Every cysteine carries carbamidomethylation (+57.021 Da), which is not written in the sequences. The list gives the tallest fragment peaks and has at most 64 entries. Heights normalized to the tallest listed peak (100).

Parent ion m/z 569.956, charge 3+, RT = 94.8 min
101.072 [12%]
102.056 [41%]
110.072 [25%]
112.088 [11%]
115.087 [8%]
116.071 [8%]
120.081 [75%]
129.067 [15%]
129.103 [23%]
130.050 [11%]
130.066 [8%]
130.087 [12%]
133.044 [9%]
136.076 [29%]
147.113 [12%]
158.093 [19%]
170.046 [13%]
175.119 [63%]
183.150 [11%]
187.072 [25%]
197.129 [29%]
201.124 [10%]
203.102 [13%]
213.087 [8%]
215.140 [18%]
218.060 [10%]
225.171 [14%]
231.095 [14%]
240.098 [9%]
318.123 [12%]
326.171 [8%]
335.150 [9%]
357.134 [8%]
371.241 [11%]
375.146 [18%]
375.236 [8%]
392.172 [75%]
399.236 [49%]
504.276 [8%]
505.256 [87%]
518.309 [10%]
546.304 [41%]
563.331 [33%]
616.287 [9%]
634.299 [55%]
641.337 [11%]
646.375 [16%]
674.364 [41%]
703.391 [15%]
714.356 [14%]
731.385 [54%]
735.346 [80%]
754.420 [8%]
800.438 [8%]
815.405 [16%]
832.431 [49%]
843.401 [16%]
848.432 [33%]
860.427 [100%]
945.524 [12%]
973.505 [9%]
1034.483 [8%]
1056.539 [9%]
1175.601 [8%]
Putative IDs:
1. RLEFQGELTELGCR: 99%
Modifications: only the fixed ones
Calculated mass: 1706.8410 Da
Intensity explained: 74%
Backbone bonds with an ion: 11 of 13
Observed mass: 1706.846 Da
Matched peaks:
101.072 → immonium Q
102.056 → immonium E
112.088 → immonium R-NH3
120.081 → immonium F
133.044 → immonium C(cam)
158.093 → y1-NH3
175.119 → y1
187.072 → int GE
197.129 → int LT-H2O
215.140 → int LT
218.060 → int GC
318.123 → y2-NH3
335.150 → y2
371.241 → a3
375.146 → y3-NH3
392.172 → y3
399.236 → b3
505.256 → y4
518.309 → a4
546.304 → b4
616.287 → y5-H2O
634.299 → y5
674.364 → b5
703.391 → a6
714.356 → b6-NH3
731.385 → b6
735.346 → y6
832.431 → a7
843.401 → b7-NH3
848.432 → y7
860.427 → b7
973.505 → b8
1056.539 → b9-H2O

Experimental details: The sample originates from Homo sapiens. The enzyme used for digestion was trypsin. Fragmentation method: HCD.